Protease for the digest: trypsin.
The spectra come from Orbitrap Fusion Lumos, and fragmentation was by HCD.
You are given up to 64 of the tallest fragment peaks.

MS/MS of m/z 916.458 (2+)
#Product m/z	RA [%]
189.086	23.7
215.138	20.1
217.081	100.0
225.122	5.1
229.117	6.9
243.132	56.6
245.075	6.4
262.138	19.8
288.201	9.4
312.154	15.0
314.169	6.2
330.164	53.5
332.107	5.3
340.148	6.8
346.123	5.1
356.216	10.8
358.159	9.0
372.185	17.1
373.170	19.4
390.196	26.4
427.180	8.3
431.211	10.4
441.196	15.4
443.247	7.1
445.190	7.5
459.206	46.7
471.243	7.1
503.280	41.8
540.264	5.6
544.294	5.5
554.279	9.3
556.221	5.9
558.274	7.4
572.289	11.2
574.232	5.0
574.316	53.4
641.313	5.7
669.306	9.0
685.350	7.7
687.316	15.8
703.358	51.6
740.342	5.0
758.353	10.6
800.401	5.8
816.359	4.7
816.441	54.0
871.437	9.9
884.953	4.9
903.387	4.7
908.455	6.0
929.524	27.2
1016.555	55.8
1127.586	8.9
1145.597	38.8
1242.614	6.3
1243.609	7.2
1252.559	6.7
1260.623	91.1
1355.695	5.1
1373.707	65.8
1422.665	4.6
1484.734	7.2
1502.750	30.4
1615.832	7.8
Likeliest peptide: SELELDESLLEALQDK
How sure: confident
PTMs: none
Calculated mass: 1830.9099 Da
Bond coverage: 13 of 15
Observed mass: 1830.901 Da
Peak identities: 217.081 [b(2)], 1260.623 [y(11)], 1373.707 [y(12)], 243.132 [internal EL], 1016.555 [y(9)], 816.441 [y(7)], 330.164 [b(3)], 574.316 [y(5)], 703.358 [y(6)], 459.206 [b(4)], 503.280 [y(4)], 1145.597 [y(10)], 1502.750 [y(13)], 929.524 [y(8)], 390.196 [y(3)], 189.086 [a(2)], 215.138 [internal EL-CO], 262.138 [y(2)], 373.170 [y(3)-NH3], 372.185 [y(3)-H2O], 687.316 [b(6)], 441.196 [b(4)-H2O], 312.154 [b(3)-H2O], 572.289 [b(5)], 356.216 [internal LEL], 431.211 [a(4)], 554.279 [b(5)-H2O], 669.306 [b(6)-H2O], 358.159 [internal ELD], 1127.586 [y(10)-H2O], 1615.832 [y(14)], 685.350 [y(6)-H2O], 445.190 [internal LDES], 1243.609 [y(11)-NH3], 1484.734 [y(13)-H2O], 443.247 [internal ESLL], 471.243 [internal LELD], 229.117 [internal LD], 340.148 [internal ELD-H2O], 245.075 [internal DE], 1242.614 [y(11)-H2O], 314.169 [internal LEA], 544.294 [a(5)], 332.107 [internal DES], 225.122 [internal EL-H2O], 1355.695 [y(12)-H2O], 903.387 [b(8)], 816.359 [b(7)]